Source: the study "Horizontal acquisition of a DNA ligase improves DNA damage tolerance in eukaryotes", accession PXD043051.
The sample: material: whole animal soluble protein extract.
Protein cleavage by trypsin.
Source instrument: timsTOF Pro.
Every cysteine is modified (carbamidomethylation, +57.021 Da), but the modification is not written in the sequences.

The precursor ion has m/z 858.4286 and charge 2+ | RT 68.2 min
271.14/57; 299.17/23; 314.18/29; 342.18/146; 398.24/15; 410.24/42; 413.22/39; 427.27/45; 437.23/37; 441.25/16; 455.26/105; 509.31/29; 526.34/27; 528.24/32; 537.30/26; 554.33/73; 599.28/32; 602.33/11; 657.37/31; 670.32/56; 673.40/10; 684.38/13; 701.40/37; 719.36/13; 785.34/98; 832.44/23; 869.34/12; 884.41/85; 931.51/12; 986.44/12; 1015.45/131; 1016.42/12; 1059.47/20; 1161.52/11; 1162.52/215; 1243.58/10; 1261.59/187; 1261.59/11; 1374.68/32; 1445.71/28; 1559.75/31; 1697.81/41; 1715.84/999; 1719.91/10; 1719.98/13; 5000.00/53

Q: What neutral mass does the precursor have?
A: Mass (neutral) 1714.843 Da, computed as (m/z − 1.00728) × 2.

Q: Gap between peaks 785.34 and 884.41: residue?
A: The residue matching the gap of 99.07 is valine (V), residue mass 99.07.

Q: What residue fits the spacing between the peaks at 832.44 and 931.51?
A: They sit 99.07 apart, and that matches valine (V) (residue mass 99.07).

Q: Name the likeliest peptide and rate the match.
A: {"GVNAIVFMVDAADHEK": "99%"}

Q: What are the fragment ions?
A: 271.14 = b3, 299.17 = NAI internal, 314.18 = a4, 342.18 = b4, 398.24 = VNAI internal, 413.22 = y3, 427.27 = a5, 455.26 = b5, 526.34 = a6, 528.24 = y4, 537.30 = b6-NH3, 554.33 = b6, 599.28 = y5, 670.32 = y6, 673.40 = a7, 684.38 = b7-NH3, 701.40 = b7, 785.34 = y7, 832.44 = b8, 884.41 = y8, 931.51 = b9, 1015.45 = y9, 1162.52 = y10, 1243.58 = y11-H2O, 1261.59 = y11, 1374.68 = y12, 1445.71 = y13, 1559.75 = y14, 1715.84 = precursor

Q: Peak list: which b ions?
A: b3, b4, b5, b6, b7, b8 and b9.

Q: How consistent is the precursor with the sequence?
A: Calculation gives m/z 858.4247, hence an error of +4.5 ppm.

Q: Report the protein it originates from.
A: 26S proteasome complex subunit SEM1 (EDS130_LOCUS13201, A0A814E8X3, Adineta ricciae), residues 283 to 298 (not unique: other genes encoding it, 3).